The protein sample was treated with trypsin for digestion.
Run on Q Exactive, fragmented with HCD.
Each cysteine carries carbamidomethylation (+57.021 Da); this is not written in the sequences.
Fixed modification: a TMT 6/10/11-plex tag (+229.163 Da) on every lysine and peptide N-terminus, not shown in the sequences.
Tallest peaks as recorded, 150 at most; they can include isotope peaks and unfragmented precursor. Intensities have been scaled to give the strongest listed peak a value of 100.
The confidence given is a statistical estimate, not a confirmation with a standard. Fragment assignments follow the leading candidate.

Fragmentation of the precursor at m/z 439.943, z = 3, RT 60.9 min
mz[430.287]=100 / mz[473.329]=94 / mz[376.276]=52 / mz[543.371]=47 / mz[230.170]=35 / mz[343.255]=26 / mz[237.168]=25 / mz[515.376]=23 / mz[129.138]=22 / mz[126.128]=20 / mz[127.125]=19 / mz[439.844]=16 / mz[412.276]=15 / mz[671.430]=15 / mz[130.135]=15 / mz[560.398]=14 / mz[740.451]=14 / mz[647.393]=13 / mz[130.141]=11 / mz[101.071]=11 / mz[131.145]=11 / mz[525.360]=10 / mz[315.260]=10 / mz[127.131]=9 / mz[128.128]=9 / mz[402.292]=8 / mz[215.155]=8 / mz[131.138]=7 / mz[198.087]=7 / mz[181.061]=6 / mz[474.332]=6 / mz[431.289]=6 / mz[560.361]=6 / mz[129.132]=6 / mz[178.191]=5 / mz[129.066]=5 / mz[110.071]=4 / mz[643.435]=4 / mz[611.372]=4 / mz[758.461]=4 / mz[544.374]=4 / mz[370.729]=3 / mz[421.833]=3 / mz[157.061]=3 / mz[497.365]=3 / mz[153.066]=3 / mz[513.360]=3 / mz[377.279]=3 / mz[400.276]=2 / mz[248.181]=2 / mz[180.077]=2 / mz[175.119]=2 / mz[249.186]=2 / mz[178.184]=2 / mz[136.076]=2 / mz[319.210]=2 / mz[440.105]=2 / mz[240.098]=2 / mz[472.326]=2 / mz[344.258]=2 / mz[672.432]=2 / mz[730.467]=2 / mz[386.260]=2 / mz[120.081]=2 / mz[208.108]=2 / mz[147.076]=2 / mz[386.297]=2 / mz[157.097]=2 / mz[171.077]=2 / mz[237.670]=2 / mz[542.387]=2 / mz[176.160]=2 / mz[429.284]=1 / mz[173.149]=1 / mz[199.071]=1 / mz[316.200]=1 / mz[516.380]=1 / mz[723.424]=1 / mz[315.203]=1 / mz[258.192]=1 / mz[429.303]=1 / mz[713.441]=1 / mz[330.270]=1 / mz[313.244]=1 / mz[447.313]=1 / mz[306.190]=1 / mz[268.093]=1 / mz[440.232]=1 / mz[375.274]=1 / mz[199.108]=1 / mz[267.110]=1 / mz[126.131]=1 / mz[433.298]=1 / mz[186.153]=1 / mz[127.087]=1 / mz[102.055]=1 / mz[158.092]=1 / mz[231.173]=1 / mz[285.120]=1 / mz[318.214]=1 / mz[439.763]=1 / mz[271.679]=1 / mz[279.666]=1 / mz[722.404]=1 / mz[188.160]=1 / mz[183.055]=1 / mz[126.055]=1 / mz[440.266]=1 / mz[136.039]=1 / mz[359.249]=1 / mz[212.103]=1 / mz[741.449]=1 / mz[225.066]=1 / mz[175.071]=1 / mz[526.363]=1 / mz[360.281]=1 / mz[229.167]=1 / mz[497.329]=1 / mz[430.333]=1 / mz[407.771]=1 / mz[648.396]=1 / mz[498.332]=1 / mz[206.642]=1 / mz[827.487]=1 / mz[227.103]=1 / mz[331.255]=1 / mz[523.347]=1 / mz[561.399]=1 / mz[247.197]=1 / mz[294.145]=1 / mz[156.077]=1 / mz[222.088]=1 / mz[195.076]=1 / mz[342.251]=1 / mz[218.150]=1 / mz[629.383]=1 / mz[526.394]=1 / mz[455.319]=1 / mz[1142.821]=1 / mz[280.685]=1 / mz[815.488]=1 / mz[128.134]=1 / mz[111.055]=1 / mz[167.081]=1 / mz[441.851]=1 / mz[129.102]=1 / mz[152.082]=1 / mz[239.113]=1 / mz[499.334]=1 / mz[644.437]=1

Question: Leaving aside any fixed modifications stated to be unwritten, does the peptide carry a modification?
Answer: No.

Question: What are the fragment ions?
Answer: 376.276 y1, 473.329 y2, 237.168 y2^2, 560.361 y3, 280.685 y3^2, 647.393 y4, 343.255 b1, 430.287 b2, 543.371 b3, 671.430 b4, 758.461 b5, 359.249 y1-NH3, 455.319 y2-H2O, 271.679 y3-H2O^2, 629.383 y4-H2O, 412.276 b2-H2O, 525.360 b3-H2O, 740.451 b5-H2O, 827.487 b6-H2O, 315.260 a1, 402.292 a2, 515.376 a3, 643.435 a4, 730.467 a5, 147.076 int. SS-CO, 157.061 int. SS-H2O, 175.071 int. SS, 101.071 Imm-Q, 230.170 tag ion, 126.128 reporter ion, 126.131 reporter ion, 127.125 reporter ion, 127.131 reporter ion, 128.128 reporter ion, 128.134 reporter ion, 129.132 reporter ion, 129.138 reporter ion, 130.135 reporter ion, 130.141 reporter ion, 131.138 reporter ion, 131.145 reporter ion, 231.173 tag ion isotope, 237.670 y2^2 isotope, 344.258 b1 isotope, 377.279 y1 isotope, 431.289 b2 isotope, 474.332 y2 isotope, 516.380 a3 isotope, 526.363 b3-H2O isotope, 544.374 b3 isotope, 644.437 a4 isotope, 648.396 y4 isotope, 672.432 b4 isotope, 741.449 b5-H2O isotope

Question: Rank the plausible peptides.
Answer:
- LSIQSSPK	very high, 99%

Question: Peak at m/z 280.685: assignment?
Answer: Ion y3^2 is the peak at m/z 280.685: the last 3 residues (SPK), charge 2+.